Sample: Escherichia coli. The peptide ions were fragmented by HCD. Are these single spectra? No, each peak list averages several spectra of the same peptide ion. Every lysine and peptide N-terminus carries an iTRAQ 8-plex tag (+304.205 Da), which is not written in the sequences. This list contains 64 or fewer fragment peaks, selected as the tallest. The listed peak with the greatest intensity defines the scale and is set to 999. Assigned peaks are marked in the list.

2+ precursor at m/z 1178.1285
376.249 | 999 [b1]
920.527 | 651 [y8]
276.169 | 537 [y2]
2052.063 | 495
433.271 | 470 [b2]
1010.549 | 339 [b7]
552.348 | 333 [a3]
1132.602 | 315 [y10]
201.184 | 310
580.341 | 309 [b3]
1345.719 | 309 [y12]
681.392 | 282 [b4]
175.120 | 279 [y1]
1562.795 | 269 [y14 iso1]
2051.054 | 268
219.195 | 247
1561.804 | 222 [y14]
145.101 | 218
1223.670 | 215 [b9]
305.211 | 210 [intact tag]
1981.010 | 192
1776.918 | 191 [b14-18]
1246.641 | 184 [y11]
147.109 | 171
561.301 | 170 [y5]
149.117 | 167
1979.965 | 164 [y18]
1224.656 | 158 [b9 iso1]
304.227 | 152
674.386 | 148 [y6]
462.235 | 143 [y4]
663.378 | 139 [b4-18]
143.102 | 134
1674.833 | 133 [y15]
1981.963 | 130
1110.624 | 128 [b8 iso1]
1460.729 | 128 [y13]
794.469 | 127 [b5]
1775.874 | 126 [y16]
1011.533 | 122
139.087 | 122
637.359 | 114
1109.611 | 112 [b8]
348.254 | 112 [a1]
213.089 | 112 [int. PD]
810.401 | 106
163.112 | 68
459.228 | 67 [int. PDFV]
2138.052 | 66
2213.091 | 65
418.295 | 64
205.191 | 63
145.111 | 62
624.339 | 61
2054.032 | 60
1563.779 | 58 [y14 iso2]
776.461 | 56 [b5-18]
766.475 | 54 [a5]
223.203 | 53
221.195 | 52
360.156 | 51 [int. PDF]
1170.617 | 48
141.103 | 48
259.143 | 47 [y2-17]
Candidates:
#1 AGFTITDVNPDFVIVGETR - secure, 99%
Modified residues: only the fixed ones; Molecular formula: C99[13C]7H167N26[15N]O33; Share of listed intensity explained: 70%; Backbone bonds with an ion: 15 of 18; Source protein: Ribonucleotide monophosphatase NagD (nagD, P0AF24); Location: 102-120; Residues whose order the peaks leave open: P10-D11, F12-V13, G16-E17